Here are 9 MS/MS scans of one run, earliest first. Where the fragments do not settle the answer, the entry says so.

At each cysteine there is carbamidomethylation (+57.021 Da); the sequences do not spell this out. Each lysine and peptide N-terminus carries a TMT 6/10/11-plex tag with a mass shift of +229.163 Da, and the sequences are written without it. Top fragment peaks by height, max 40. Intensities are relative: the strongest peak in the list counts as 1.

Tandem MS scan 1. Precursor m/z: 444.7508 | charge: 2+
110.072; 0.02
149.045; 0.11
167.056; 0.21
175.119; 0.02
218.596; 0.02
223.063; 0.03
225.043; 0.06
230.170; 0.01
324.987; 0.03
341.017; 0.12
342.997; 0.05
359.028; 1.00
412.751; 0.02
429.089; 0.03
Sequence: unidentified

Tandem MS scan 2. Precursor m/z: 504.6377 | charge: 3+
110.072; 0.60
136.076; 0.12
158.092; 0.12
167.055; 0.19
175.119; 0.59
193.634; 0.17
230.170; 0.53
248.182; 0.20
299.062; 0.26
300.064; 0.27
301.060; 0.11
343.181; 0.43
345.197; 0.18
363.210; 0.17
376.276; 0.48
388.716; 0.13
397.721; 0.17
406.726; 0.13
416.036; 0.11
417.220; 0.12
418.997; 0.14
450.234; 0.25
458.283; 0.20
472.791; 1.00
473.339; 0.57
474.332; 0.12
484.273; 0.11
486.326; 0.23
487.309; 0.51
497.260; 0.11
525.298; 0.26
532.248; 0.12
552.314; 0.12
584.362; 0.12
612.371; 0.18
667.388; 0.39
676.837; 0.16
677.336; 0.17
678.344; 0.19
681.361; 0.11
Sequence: GTHVTSVQPK (confidence 50%)
What each peak is:
* 376.276 = y1
* 525.298 = b3
* 363.210 = b5++
* 406.726 = b6++
* 584.362 = y3-NH3
* 397.721 = b6-H2O++
* 110.072 = imm. H
* 230.170 = intact tag

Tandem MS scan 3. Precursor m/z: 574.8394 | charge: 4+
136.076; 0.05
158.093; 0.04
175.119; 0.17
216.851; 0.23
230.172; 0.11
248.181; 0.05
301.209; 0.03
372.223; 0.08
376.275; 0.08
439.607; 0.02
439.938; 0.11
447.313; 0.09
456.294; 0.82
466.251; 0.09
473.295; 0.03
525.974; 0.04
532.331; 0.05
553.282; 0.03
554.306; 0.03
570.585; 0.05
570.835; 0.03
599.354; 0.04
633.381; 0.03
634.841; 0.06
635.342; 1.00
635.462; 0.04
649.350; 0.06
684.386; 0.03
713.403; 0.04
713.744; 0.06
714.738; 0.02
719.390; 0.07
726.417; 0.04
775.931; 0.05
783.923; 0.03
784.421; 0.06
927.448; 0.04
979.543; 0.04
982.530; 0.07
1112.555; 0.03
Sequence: no peptide assigned

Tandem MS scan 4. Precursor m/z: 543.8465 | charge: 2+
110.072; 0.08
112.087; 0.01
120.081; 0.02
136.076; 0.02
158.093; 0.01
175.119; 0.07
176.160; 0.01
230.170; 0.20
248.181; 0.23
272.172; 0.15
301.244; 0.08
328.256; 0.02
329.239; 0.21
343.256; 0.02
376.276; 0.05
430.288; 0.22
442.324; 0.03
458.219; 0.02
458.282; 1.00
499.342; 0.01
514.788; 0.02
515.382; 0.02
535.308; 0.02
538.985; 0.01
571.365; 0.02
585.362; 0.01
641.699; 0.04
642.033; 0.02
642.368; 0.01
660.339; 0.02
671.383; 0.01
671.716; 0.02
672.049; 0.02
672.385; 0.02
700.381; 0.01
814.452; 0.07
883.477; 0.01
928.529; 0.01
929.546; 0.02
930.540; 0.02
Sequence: not identified

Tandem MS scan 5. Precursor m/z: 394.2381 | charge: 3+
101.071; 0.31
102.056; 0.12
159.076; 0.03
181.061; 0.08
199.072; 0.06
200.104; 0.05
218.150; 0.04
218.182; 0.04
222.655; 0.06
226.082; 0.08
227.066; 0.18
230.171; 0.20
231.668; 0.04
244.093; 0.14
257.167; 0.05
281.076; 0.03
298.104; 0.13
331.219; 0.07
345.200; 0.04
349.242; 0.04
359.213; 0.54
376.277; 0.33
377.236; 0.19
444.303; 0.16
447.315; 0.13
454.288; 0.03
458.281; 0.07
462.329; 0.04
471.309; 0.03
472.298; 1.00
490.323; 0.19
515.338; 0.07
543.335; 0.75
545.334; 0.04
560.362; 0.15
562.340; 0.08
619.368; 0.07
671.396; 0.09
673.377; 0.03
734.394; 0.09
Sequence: unidentified

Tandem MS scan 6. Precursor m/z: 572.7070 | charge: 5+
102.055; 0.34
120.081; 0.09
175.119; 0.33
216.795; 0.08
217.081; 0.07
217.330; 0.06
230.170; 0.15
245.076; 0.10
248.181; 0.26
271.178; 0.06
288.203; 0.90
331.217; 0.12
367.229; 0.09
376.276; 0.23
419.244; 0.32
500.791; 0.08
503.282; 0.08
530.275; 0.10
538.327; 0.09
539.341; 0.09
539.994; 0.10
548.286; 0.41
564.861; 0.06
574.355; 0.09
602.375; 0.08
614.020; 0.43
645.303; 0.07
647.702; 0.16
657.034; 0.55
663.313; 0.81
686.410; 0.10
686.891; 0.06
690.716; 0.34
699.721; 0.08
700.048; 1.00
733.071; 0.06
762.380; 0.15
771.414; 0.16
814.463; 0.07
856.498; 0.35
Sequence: none found

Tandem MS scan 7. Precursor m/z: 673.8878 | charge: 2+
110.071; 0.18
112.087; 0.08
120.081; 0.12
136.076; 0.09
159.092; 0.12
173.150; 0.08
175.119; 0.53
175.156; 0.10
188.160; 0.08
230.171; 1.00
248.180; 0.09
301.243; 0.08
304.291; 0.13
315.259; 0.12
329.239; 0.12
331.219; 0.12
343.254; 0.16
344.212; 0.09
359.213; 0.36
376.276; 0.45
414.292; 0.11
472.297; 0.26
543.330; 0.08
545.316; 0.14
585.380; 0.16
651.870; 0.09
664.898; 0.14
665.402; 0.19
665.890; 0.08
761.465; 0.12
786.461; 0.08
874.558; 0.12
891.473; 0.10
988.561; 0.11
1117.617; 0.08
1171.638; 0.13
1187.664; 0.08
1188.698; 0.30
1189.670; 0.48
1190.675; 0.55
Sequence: EIANFSPIAR (confidence 70%)
What each peak is:
* 175.119 = y1
* 988.561 = y9
* 359.213 = b1
* 472.297 = b2
* 543.330 = b3
* 891.473 = b6
* 331.219 = a1
* 112.087 = imm. R-NH3
* 120.081 = imm. F
* 230.171 = intact tag

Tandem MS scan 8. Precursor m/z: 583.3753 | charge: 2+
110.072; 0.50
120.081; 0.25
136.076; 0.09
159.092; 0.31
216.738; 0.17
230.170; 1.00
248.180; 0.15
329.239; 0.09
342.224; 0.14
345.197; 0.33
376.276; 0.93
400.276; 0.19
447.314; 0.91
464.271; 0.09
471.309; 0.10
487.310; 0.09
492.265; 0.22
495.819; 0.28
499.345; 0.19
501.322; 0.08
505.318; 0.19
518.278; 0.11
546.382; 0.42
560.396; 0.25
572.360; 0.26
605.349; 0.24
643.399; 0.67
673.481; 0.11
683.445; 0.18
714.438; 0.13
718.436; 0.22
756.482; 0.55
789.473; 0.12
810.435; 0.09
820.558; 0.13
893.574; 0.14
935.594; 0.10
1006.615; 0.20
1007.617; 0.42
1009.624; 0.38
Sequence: not identified
A peptide near this m/z would explain some peaks: ASLAALPPLHVAK/3 at m/z 582.71, with y1 376.276, y2 447.314, b3 501.322, y3 546.382, b4 572.360, b5 643.399, y4 683.445, b6 756.482, y6 893.574

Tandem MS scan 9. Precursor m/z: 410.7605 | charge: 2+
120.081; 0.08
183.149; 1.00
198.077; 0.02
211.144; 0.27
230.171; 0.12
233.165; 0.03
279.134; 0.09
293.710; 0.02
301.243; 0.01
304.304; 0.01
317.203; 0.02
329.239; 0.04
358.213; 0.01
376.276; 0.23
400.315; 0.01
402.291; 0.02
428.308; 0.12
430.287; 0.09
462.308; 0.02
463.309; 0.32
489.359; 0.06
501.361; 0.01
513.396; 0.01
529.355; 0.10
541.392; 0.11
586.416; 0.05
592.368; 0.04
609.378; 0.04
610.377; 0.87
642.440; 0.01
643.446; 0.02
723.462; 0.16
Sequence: unidentified

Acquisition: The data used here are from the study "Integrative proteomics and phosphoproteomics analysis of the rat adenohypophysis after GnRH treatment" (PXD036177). The sample originates from Rattus norvegicus. Sample details: material: adenohypophysis; multiplexed conditions: negative control and GnRH (gonadorelin) treated. Enzyme: trypsin. The instrument in this experiment was Q Exactive HF; ions were fragmented by HCD.